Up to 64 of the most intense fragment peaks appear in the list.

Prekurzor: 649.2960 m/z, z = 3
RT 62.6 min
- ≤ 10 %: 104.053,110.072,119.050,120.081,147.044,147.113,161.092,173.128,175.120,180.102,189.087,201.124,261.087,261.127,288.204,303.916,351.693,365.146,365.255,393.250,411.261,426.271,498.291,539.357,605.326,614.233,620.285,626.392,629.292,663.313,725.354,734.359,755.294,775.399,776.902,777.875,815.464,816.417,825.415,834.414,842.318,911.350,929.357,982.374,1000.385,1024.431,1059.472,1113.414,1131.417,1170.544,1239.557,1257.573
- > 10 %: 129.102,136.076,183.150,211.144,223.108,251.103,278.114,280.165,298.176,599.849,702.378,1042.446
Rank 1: SC[Carbamidomethyl]QHTPSDSMLPTSELR, fairly confident, 90%
Molecular formula: C78H128N24O30S2
Theoretical neutral mass: 1944.8670 Da
Precursor mass error: -0.4 ppm
Share of listed intensity explained: 17%
Measured neutral mass: 1944.866 Da
Residues the ladder does not order: C2-T5, P6-S9, T13-E15
What each peak is: 104.053 imm. M; 110.072 imm. H; 175.120 y1; 288.204 y2; 351.693 y6(2+); 605.326 y5; 614.233 b5; 620.285 y16(3+); 702.378 y6; 815.464 y7; 982.374 b9-H2O; 1000.385 b9; 1113.414 b10-H2O; 1131.417 b10

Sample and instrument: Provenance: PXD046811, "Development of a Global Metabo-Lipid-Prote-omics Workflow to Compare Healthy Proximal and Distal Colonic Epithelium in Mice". Origin (species): Mus musculus. Sample conditions: genotype: wild type; health: healthy. The proteins were cleaved with trypsin. The measurements used Q Exactive HF-X as the mass spectrometer and HCD for fragmentation.